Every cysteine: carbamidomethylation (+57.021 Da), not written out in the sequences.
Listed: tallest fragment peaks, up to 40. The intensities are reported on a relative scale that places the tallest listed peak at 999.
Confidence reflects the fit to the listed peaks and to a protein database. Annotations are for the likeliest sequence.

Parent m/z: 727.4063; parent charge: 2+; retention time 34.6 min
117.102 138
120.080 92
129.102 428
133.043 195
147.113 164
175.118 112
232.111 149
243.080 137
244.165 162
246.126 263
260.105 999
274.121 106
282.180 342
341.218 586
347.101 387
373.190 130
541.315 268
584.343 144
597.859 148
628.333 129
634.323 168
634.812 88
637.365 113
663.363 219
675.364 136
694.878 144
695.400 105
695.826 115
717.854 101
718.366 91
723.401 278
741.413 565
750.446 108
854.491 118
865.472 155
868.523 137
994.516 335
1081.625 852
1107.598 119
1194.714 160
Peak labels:
- 129.102: y1-H2O
- 133.043: immonium C(cam)
- 147.113: y1
- 232.111: a2
- 244.165: y2
- 260.105: b2
- 341.218: y3
- 373.190: b3
- 541.315: y10²⁺
- 597.859: y11²⁺
- 628.333: int. PDSSIK
- 1081.625: y10
- 1194.714: y11
Top candidate: VCLPDSSIKLPPK
Conf.: 0.90
Competing matches: n/a
Monoisotopic mass: 1452.8010 Da
Precursor mass error: -2.1 ppm
Matched intensity: 48%
Cleavages seen: 5 of 12
Observed mass: 1452.798 Da

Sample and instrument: Conditions of this sample: run type: standard. MS/MS fragmentation: HCD. These are synthetic peptides, not a digest.